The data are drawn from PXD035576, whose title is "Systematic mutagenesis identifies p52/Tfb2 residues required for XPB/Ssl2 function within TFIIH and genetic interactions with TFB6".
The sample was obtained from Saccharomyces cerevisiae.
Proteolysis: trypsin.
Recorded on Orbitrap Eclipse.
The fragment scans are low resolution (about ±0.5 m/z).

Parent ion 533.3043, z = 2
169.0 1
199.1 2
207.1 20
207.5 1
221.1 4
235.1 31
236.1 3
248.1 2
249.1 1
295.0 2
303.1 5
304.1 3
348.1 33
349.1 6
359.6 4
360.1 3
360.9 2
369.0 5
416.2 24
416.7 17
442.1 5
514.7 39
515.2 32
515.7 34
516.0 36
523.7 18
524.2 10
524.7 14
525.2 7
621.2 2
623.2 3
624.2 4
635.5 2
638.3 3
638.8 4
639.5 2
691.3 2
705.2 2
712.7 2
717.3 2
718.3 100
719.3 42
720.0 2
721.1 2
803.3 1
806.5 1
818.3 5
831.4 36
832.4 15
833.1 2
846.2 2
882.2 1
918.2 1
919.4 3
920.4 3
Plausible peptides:
1) SFLPM(+15.99)IITK [confident]
Modified residues: oxidation on M5; Chemical formula: C50H84N10O13S; Explained intensity: 54%; Backbone bonds with an ion: 6 of 8; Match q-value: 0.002; From protein: General transcription and DNA repair factor IIH helicase subunit XPD/RAD3 (RAD3, P06839); Residues: 491-499; Organism: Saccharomyces cerevisiae; Precursor neutral mass: 1064.594 Da
Annotated peaks:
718.3: y6
719.3: y6 M+1
831.4: y7
348.1: b3
235.1: b2
416.2: y7++
207.1: a2
832.4: y7 M+1
524.2: precursor-H2O++
818.3: b7
359.6: y6++
919.4: b8
621.2: y5
705.2: b6